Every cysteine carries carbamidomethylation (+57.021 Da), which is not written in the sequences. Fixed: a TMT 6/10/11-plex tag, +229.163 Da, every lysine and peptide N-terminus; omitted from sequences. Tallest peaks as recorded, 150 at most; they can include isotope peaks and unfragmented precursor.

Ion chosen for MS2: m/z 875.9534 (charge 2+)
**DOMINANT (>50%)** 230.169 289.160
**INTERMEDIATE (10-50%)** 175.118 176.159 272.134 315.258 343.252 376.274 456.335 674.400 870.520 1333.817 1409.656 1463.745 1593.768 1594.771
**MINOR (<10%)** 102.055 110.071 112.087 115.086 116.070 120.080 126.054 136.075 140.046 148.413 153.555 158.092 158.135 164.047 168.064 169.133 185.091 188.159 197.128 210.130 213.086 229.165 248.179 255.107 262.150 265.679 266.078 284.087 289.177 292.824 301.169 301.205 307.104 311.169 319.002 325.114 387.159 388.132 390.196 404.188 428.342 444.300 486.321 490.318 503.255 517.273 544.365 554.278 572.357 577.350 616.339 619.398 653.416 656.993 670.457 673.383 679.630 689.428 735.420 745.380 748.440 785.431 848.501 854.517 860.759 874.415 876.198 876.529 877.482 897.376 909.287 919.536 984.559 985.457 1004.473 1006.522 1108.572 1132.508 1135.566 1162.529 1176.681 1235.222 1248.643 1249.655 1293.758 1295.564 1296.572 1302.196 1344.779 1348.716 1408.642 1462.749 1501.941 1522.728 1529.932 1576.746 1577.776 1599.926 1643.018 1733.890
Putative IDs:
1. LLYEEEELVDNR | 0.99
PTMs: only the fixed ones
Theoretical neutral mass: 1749.8988 Da
Precursor mass error: -3.7 ppm
Cleavages seen: 10 of 11
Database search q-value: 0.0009
Residues whose order the peaks leave open: none
Fragment matches: 230.169 -> intact tag; 289.160 -> y(2); 343.252 -> b(1); 315.258 -> a(1); 175.118 -> y(1); 456.335 -> b(2); 272.134 -> y(2)-NH3; 1135.566 -> b(7); 158.092 -> y(1)-NH3; 748.440 -> b(4); 102.055 -> E immonium; 619.398 -> b(3); 1006.522 -> b(6); 136.075 -> Y immonium; 616.339 -> y(5); 428.342 -> a(2); 1295.564 -> y(10); 745.380 -> y(6); 112.087 -> R-NH3 immonium; 1132.508 -> y(9); 503.255 -> y(4); 1462.749 -> b(10); 404.188 -> y(3); 1248.643 -> b(8); 1408.642 -> y(11); 985.457 -> y(8)-H2O; 387.159 -> y(3)-NH3; 388.132 -> int(EEE)

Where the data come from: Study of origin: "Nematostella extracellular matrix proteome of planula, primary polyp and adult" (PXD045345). Organism(s): Nematostella vectensis. Sample details: material: decellularized mesoglea (extracellular matrix). Digestion was done with trypsin. Instrument: Q Exactive.